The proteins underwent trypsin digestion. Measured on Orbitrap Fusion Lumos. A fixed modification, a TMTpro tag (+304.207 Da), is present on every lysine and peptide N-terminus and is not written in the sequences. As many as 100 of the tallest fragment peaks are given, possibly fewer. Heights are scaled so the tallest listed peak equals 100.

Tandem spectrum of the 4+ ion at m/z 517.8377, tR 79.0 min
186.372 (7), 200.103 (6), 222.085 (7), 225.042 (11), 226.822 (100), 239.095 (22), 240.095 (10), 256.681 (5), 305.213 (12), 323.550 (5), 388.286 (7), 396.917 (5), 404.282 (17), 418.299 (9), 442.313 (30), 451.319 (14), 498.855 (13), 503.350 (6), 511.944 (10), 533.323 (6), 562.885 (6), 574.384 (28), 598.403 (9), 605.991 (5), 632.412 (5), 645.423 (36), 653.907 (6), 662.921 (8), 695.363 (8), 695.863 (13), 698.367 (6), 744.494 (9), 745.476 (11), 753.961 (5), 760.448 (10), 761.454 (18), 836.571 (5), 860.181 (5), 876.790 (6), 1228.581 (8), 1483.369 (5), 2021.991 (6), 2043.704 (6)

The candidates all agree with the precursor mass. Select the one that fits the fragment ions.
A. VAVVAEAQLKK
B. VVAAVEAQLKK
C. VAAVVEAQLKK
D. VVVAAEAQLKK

Final answer: B, VVAAVEAQLKK.

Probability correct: 99%
What each peak is:
whole tag	305.213
b1	404.282
y2++	442.313
y1	451.319
y3++	498.855
b2	503.350
y4++	562.885
b3	574.384
y5++	598.403
b4	645.423
y6++	662.921
b5	744.494